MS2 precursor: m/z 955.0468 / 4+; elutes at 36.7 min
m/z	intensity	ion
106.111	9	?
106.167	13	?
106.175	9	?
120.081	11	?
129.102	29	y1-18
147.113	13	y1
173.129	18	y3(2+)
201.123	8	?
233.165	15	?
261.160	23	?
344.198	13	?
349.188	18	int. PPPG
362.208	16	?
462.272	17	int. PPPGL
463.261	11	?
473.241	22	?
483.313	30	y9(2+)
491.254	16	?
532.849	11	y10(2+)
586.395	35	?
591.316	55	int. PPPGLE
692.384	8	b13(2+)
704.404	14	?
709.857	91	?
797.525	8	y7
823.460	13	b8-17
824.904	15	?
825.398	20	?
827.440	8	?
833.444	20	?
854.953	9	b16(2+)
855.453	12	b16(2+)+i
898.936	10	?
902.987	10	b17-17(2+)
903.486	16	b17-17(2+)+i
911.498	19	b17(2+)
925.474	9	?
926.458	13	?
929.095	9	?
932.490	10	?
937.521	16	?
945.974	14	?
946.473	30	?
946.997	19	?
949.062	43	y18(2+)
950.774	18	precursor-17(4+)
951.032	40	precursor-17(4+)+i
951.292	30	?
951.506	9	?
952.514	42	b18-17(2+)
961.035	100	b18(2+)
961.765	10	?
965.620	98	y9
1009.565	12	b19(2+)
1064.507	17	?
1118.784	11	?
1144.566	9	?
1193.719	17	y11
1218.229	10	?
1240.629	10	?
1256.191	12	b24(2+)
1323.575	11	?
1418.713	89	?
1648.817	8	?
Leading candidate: QGNKLVLSVGYSHPVEIVPPPGLEIEVPAPNKIVVK [0.90]
Elemental formula: C177H290N44O49; Error: +0.7 ppm; Share of listed intensity explained: 48%; From protein: Large ribosomal subunit protein uL6 (rplF, A0A1M6G997); Residues: 100-135; Neutral mass: 3816.158 Da

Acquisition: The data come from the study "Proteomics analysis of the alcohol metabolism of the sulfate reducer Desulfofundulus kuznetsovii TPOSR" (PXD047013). This one is from Desulfofundulus sp. TPOSR. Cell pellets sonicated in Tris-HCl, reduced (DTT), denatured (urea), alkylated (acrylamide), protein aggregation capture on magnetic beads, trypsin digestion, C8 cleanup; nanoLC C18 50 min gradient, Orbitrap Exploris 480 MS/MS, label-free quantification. Conditions of this sample: strain: TPOSR (DSM 110707); genome: GCF_011393055.1; material: cells; treatment: lactate (20 mM) as electron donor; time: mid-exponential phase. The enzyme used for digestion was trypsin. Note that the data were acquired on Orbitrap Exploris 480 with HCD fragmentation.